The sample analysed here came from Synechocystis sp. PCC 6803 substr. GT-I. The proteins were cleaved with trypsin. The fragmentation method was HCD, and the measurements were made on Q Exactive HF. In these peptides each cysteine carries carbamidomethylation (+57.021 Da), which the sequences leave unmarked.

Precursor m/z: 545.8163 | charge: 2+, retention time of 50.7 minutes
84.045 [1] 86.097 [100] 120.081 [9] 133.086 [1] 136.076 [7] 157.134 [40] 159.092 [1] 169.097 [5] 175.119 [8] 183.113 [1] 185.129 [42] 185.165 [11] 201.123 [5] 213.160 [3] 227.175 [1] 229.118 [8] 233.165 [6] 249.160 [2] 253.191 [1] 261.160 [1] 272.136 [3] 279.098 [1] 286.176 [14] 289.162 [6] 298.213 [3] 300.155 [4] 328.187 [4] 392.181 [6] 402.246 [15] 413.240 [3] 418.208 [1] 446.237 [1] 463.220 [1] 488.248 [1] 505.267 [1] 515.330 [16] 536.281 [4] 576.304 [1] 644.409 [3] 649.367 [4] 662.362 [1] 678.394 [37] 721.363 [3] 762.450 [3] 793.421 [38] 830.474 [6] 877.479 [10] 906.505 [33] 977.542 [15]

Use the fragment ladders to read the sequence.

At charge 2+, a precursor m/z of 545.8163 gives a neutral mass of 1089.618 Da.

Take water plus a proton (19.018) as the start and read the y series from the C-terminus:
y1 175.119: +156.101 = R
y2 289.162: +114.043 = N
y3 402.246: +113.084 = L/I
y4 515.330: +113.084 = L/I
y5 678.394: +163.064 = Y
y6 793.421: +115.027 = D
y7 906.505: +113.084 = L/I
y8 977.542: +71.037 = A
From the final y ion to the whole peptide (MH+): 113.08 = L/I

b ions in order from the N-terminus, measured from a proton (1.007):
b2 185.129: +184.122 = a gap that may be A + L/I (this step gives no order)
b3 298.213: +113.084 = L/I
b4 413.240: +115.027 = D
b5 576.304: +163.064 = Y

This spectrum was matched to LALDYLINR, which has a computed mass of 1089.618 Da. The masses do not tell L from I, so that choice is not read from the ladders.

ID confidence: 0.99
Ion assignments:
ion	m/z
imm. L/I	86.097
imm. Y	136.076
a2	157.134
y1	175.119
b2	185.129
internal LD-CO	201.123
internal LI	227.175
internal LD	229.118
y2-NH3	272.136
internal DY	279.098
y2	289.162
b3	298.213
internal ALD	300.155
internal LDY	392.181
y3	402.246
b4	413.240
internal ALDY	463.220
internal LDYL	505.267
y4	515.330
b5	576.304
y5	678.394
y6	793.421
y7	906.505
y8	977.542